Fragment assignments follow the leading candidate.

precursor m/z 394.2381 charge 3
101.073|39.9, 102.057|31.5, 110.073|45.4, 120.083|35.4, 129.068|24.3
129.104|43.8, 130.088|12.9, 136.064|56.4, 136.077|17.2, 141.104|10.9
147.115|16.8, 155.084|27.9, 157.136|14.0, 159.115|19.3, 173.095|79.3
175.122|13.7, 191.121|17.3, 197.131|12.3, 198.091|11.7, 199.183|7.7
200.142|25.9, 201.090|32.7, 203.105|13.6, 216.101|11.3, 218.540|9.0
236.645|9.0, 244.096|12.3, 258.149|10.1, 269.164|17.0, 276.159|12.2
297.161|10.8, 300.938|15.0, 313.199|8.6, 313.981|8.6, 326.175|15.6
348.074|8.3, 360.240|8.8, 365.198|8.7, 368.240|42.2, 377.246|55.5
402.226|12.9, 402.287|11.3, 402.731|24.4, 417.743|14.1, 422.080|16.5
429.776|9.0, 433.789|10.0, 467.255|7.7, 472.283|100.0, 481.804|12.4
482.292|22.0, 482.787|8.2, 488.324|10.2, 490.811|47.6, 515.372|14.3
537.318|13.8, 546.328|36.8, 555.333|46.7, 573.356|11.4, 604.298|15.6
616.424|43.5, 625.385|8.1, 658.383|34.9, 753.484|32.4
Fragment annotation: 173.095 -> a2, 377.246 -> y6²⁺, 490.811 -> y8²⁺, 555.333 -> y9²⁺, 110.073 -> imm H, 129.104 -> y1-H2O, 616.424 -> y5, 368.240 -> y6-H2O²⁺, 546.328 -> y9-H2O²⁺, 201.090 -> b2, 753.484 -> y6, 102.057 -> imm E, 482.292 -> y8-NH3²⁺, 147.115 -> y1, 515.372 -> y4, 130.088 -> y1-NH3, 481.804 -> y8-H2O²⁺, 402.287 -> y3, 433.789 -> y7²⁺, 365.198 -> internal NIH
Hits:
1. AENIHTIVRK	secure
PTMs: none
Molecular formula: C51H89N17O15
Calculated monoisotopic mass: 1179.6724 Da
Mass error: +17.0 ppm
Explained intensity: 45%
Bond coverage: 8 of 9
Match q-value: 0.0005
Organism: Carnobacterium maltaromaticum
Order not fixed by the main ion series: V8-R9

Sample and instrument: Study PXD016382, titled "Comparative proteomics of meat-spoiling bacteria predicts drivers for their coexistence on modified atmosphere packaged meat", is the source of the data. The protease used was trypsin. Fragmentation: HCD; instrument: Q Exactive HF-X.